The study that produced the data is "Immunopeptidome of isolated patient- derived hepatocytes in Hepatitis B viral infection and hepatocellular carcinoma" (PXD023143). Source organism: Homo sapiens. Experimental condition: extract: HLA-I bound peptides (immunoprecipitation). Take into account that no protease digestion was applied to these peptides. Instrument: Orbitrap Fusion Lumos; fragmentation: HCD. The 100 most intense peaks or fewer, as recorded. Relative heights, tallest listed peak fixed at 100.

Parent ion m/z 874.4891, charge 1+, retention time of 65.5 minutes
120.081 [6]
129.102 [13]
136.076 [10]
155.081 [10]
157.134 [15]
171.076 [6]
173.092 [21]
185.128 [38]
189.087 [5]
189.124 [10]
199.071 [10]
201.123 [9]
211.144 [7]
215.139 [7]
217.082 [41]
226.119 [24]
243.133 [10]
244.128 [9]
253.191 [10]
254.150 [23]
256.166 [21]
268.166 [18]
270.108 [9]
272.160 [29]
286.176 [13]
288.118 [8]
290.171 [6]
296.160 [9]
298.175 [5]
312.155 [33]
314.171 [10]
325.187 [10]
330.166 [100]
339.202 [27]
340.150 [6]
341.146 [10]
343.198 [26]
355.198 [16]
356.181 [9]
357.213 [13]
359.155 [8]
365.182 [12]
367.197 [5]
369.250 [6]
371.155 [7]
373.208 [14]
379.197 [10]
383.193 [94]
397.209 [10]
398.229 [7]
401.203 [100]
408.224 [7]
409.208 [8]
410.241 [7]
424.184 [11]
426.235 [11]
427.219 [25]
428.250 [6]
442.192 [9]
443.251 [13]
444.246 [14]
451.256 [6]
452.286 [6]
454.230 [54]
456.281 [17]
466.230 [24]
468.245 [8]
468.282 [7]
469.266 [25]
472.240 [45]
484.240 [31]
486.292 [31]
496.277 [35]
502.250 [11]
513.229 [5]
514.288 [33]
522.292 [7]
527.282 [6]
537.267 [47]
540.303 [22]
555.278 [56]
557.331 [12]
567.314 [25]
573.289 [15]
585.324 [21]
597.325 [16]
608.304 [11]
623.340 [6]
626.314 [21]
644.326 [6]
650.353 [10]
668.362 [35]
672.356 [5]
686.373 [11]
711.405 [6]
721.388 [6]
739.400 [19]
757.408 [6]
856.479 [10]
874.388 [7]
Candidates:
1) ALSELATAV	firm, 99%
Modifications: none
Calculated monoisotopic mass: 873.4807 Da
Precursor error: +1.2 ppm
Intensity explained: 47%
Backbone bonds with an ion: 7 of 8
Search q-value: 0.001
Protein: Protein C1orf43 (C1orf43, Q9BWL3)
Organism: Homo sapiens
Precursor neutral mass: 873.482 Da
Peaks accounted for: 157.13 is a2 | 185.13 is b2 | 189.12 is y2 | 226.12 is int(ATA-H2O) | 244.13 is int(ATA) | 268.17 is int(LAT-H2O) | 272.16 is b3 | 286.18 is int(LAT) | 290.17 is y3 | 296.16 is int(ELA-H2O) | 312.16 is int(LSE-H2O) | 314.17 is int(ELA) | 330.17 is int(LSE) | 343.20 is y4-H2O | 357.21 is int(LATA) | 373.21 is a4 | 383.19 is b4-H2O | 401.20 is b4 | 443.25 is int(LSEL) | 456.28 is y5-H2O | 486.29 is a5 | 496.28 is b5-H2O | 514.29 is b5 | 557.33 is a6 | 567.31 is b6-H2O | 585.32 is b6 | 668.36 is b7-H2O | 672.36 is y7-H2O | 686.37 is b7 | 739.40 is b8-H2O | 757.41 is b8 | 856.48 is precursor-H2O